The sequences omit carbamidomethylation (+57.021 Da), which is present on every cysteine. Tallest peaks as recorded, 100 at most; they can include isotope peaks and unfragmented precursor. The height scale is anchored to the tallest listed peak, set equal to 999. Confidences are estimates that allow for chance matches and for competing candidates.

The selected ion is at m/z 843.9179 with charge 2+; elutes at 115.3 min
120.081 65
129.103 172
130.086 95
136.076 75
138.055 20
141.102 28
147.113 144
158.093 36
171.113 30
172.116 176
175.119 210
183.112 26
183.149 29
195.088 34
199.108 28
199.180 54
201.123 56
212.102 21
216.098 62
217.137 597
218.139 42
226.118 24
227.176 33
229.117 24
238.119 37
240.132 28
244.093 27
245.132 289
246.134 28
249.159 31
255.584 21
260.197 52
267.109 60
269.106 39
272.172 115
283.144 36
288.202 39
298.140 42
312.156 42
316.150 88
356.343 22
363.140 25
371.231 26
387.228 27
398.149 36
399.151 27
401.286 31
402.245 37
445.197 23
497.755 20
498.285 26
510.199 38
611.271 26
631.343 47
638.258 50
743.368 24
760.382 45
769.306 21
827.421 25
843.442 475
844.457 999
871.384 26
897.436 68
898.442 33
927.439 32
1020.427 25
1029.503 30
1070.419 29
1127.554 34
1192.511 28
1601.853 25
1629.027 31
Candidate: MLLSDVMHENEQLK
Reliability: secure
Other candidates: none close
Theoretical neutral mass: 1685.8117 Da | Precursor mass error: +5.7 ppm | Intensity explained: 35% | Backbone bonds with an ion: 7 of 13 | From protein: Trichohyalin-plectin-homology domain-containing protein (CHLRE_02g078550v5, A0A2K3E0E3) | Position in protein: 111-124 | Organism: Chlamydomonas reinhardtii | Precursor neutral mass: 1685.821 Da | Stretches of unproven order: M1-L2, L3-D5, V6-M7, N10-Q12
Assignments: 217.137 (a2) | 245.132 (b2) | 129.103 (y1-18) | 147.113 (y1) | 130.086 (y1-17) | 316.150 (LSD internal) | 897.436 (y7) | 260.197 (y2) | 631.343 (y5) | 760.382 (y6) | 298.140 (LSD-18 internal) | 218.139 (a2 iso1) | 398.149 (MHE internal) | 1127.554 (y9) | 898.442 (y7 iso1) | 927.439 (b8) | 246.134 (b2 iso1) | 371.231 (y3-17) | 743.368 (y6-17)

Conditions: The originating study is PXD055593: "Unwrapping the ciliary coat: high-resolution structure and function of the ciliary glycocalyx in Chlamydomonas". Species sampled: Chlamydomonas reinhardtii. Experimental condition: strain: M32; genotype: wild type; material: isolated cilia. Protease: trypsin. Instrument and fragmentation method: Q Exactive HF, HCD.